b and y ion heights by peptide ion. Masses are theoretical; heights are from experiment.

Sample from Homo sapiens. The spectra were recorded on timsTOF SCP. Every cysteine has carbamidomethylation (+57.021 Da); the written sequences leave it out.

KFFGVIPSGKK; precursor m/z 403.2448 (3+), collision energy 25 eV
```
x:275.2078; h:100; assignment:y2
x:315.2027; h:73; assignment:y6 2+
x:258.6606; h:73; assignment:y5 2+
x:419.2613; h:70; assignment:y4
x:516.3140; h:65; assignment:y5
x:423.2391; h:56; assignment:b3
x:692.4130; h:53; assignment:b6
x:480.2605; h:51; assignment:b4
x:579.3289; h:47; assignment:b5
x:629.3981; h:41; assignment:y6
```

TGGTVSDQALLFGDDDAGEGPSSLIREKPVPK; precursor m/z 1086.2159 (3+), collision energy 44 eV
```
x:618.2729; h:100; assignment:b7
x:1220.6395; h:63; assignment:y23 2+
x:1107.5555; h:59; assignment:y21 2+
x:1034.0212; h:57; assignment:y20 2+
x:1256.1581; h:49; assignment:y24 2+
x:832.9702; h:42; assignment:y16 2+
x:1507.2411; h:40; assignment:b30 2+
x:746.3315; h:36; assignment:b8
x:890.4836; h:36; assignment:y17 2+
x:817.3687; h:31; assignment:b9
x:1164.0975; h:7; assignment:y22 2+
```

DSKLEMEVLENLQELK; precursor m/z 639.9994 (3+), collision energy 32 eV
```
x:466.7233; h:100; assignment:b8 2+
x:833.3710; h:88; assignment:b7
x:986.5517; h:84; assignment:y8
x:331.1612; h:83; assignment:b3
x:417.1891; h:73; assignment:b7 2+
x:573.2878; h:72; assignment:b5
x:744.4250; h:68; assignment:y6
x:704.3284; h:67; assignment:b6
x:630.3821; h:65; assignment:y5
x:517.2980; h:63; assignment:y4
x:932.4393; h:61; assignment:b8
x:543.3137; h:55; assignment:y9 2+
x:873.4677; h:50; assignment:y7
x:1045.5234; h:50; assignment:b9
x:389.2395; h:45; assignment:y3
x:493.7795; h:8; assignment:y8 2+
```

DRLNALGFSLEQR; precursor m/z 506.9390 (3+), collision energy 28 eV
```
x:683.3835; h:100; assignment:b6
x:632.3362; h:74; assignment:y5
x:740.4050; h:64; assignment:b7
x:570.2994; h:63; assignment:b5
x:432.2201; h:59; assignment:y3
x:303.1775; h:54; assignment:y2
x:836.4261; h:51; assignment:y7
```

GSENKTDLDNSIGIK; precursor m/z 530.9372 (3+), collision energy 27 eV
```
x:317.2183; h:100; assignment:y3
x:746.4043; h:98; assignment:y7
x:631.3774; h:83; assignment:y6
x:1075.5630; h:81; assignment:y10
x:659.3541; h:80; assignment:y12 2+
x:430.3024; h:67; assignment:y4
x:423.2036; h:65; assignment:b8 2+
x:767.3914; h:63; assignment:y14 2+
x:723.8754; h:59; assignment:y13 2+
x:430.2478; h:57; assignment:y8 2+
x:602.3326; h:50; assignment:y11 2+
x:260.1969; h:48; assignment:y2
x:480.7171; h:46; assignment:b9 2+
x:845.4000; h:46; assignment:b8
x:274.1034; h:42; assignment:b3
x:581.2546; h:42; assignment:b11 2+
x:388.1463; h:42; assignment:b4
x:732.3159; h:39; assignment:b7
x:974.5153; h:34; assignment:y9
x:960.4269; h:31; assignment:b9
x:517.3344; h:29; assignment:y5
x:373.7058; h:29; assignment:y7 2+
x:617.2889; h:29; assignment:b6
x:859.4883; h:29; assignment:y8
x:516.2413; h:19; assignment:b5
```

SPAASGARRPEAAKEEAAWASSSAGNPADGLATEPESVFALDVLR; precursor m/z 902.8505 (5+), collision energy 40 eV
```
x:623.3455; h:100; assignment:y11 2+
x:615.3824; h:73; assignment:y5
x:686.4196; h:59; assignment:y6
x:502.2984; h:58; assignment:y4
x:833.4880; h:53; assignment:y7
x:1019.5884; h:47; assignment:y9
x:1004.5034; h:44; assignment:b20 2+
x:1148.6310; h:34; assignment:y10
x:542.2569; h:24; assignment:b7
x:1245.6837; h:13; assignment:y11
```